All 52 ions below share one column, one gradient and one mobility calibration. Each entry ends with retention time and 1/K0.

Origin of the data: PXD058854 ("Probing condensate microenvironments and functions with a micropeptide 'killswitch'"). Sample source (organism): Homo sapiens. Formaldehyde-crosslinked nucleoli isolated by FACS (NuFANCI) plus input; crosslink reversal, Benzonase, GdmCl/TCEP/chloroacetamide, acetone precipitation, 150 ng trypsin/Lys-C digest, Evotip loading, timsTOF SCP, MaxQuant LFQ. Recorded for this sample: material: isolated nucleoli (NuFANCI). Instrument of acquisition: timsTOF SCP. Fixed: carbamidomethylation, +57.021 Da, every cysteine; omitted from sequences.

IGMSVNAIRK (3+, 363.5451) RT 22.5 min; 1/K0 = 0.697
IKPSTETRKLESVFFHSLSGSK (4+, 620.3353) RT 38.8 min; 1/K0 = 0.856
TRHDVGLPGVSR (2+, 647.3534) RT 18.7 min; 1/K0 = 0.936
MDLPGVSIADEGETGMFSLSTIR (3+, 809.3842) RT 57.6 min; 1/K0 = 1.052
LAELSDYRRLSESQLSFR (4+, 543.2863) RT 38.0 min; 1/K0 = 0.837
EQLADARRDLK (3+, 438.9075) RT 15.0 min; 1/K0 = 0.703
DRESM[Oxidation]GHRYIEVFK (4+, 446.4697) RT 22.1 min; 1/K0 = 0.755
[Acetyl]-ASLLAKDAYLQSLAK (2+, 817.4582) RT 46.8 min; 1/K0 = 1.122
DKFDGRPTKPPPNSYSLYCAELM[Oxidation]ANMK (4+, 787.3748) RT 39.7 min; 1/K0 = 0.905
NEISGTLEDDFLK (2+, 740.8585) RT 42.4 min; 1/K0 = 1.013
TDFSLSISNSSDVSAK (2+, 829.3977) RT 34.8 min; 1/K0 = 1.082
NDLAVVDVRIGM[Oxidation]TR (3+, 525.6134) RT 34.5 min; 1/K0 = 0.820
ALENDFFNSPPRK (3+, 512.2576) RT 30.5 min; 1/K0 = 0.773
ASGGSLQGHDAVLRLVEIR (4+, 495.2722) RT 39.1 min; 1/K0 = 0.813
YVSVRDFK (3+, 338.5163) RT 20.5 min; 1/K0 = 0.693
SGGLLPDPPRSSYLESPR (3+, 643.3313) RT 35.8 min; 1/K0 = 0.853
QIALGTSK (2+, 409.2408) RT 17.0 min; 1/K0 = 0.750
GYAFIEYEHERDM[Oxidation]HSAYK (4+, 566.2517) RT 24.8 min; 1/K0 = 0.815
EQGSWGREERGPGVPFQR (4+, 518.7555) RT 25.4 min; 1/K0 = 0.823
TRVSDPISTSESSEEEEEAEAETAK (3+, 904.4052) RT 26.1 min; 1/K0 = 0.994
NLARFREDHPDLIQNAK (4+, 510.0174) RT 24.7 min; 1/K0 = 0.829
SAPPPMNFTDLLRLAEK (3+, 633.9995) RT 56.2 min; 1/K0 = 0.873
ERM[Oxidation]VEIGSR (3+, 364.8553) RT 12.6 min; 1/K0 = 0.705
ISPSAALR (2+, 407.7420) RT 27.2 min; 1/K0 = 0.760
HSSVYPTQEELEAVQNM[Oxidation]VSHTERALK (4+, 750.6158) RT 49.8 min; 1/K0 = 0.976
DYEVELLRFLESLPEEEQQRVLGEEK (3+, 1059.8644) RT 62.3 min; 1/K0 = 1.129
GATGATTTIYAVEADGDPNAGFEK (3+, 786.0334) RT 36.7 min; 1/K0 = 0.999
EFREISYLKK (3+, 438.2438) RT 23.4 min; 1/K0 = 0.722
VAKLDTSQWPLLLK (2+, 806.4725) RT 46.5 min; 1/K0 = 1.108
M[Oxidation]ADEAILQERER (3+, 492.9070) RT 18.9 min; 1/K0 = 0.797
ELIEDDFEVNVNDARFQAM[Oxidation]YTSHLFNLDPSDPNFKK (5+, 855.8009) RT 52.9 min; 1/K0 = 1.017
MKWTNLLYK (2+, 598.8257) RT 37.2 min; 1/K0 = 0.915
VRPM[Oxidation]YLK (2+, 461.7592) RT 14.1 min; 1/K0 = 0.825
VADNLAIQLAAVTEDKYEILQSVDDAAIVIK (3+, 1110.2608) RT 62.4 min; 1/K0 = 1.339
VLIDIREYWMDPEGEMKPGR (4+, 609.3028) RT 48.1 min; 1/K0 = 0.898
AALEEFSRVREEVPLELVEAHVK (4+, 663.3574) RT 46.0 min; 1/K0 = 0.917
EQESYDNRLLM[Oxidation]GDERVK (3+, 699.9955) RT 23.0 min; 1/K0 = 0.925
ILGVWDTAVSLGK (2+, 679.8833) RT 47.9 min; 1/K0 = 0.982
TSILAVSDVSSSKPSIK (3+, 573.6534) RT 32.2 min; 1/K0 = 0.858
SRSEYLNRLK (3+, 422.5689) RT 15.8 min; 1/K0 = 0.727
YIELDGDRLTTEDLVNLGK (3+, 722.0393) RT 45.5 min; 1/K0 = 0.950
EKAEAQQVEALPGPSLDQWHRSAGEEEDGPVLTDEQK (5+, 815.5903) RT 36.6 min; 1/K0 = 0.971
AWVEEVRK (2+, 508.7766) RT 18.3 min; 1/K0 = 0.837
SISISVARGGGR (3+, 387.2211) RT 20.5 min; 1/K0 = 0.737
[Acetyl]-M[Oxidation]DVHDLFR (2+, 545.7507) RT 34.0 min; 1/K0 = 0.874
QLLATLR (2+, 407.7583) RT 29.2 min; 1/K0 = 0.798
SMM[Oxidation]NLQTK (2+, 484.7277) RT 13.5 min; 1/K0 = 0.816
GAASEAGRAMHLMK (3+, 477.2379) RT 21.6 min; 1/K0 = 0.762
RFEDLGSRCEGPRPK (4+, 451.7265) RT 15.2 min; 1/K0 = 0.760
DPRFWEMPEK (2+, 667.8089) RT 33.9 min; 1/K0 = 0.945
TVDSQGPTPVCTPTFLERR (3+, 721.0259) RT 34.7 min; 1/K0 = 0.872
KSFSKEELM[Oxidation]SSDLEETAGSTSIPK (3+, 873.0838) RT 33.1 min; 1/K0 = 1.009